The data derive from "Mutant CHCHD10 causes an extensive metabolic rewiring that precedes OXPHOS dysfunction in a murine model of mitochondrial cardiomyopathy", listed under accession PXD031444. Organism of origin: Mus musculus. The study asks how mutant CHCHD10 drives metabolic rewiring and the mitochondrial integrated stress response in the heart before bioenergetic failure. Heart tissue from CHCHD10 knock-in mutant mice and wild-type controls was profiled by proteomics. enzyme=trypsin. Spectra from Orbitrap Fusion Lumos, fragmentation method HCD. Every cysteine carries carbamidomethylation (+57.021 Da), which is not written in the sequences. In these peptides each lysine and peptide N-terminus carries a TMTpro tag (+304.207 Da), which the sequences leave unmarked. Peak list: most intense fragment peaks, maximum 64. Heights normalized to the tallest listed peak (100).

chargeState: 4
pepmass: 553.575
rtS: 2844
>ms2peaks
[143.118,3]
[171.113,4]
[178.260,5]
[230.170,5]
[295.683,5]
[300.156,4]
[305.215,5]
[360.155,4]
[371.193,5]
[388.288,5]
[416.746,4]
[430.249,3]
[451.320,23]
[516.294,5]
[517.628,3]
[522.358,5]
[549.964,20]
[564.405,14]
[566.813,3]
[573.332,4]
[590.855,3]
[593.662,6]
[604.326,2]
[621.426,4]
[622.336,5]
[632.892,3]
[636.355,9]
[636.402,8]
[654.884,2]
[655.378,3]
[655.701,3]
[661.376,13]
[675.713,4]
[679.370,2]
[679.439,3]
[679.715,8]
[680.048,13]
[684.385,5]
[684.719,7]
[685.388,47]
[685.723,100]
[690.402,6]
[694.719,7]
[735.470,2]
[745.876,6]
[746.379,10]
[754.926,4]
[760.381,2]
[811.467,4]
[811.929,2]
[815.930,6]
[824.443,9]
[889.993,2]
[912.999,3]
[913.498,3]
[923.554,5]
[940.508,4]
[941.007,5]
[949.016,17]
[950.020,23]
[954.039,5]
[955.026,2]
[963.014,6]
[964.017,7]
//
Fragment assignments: 451.320 y1 | 564.405 y2 | 923.554 y5 | 590.855 y7^2 | 654.884 y8^2 | 690.402 y9^2 | 754.926 y10^2 | 811.467 y11^2 | 295.683 b2^2 | 416.746 b4^2 | 516.294 b6^2 | 566.813 b7^2 | 430.249 b8^3 | 824.443 b11^2 | 549.964 b11^3 | 573.332 b2-NH3 | 636.355 b8-NH3^2 | 684.385 b9-H2O^2 | 815.930 b11-NH3^2 | 360.155 int(PFD) | 305.215 intact tag
Match: ERLEAQTRPFDLK - very high, 99%
Elemental formula: C86[13C]14H165N23[15N]4O28; Bond coverage: 9 of 12; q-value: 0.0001; From protein: Myosin-7 (Myh7, Q91Z83); Location: 22-34; Protein's organism: Mus musculus; Order not fixed by the main ion series: E1-R2, P9-D11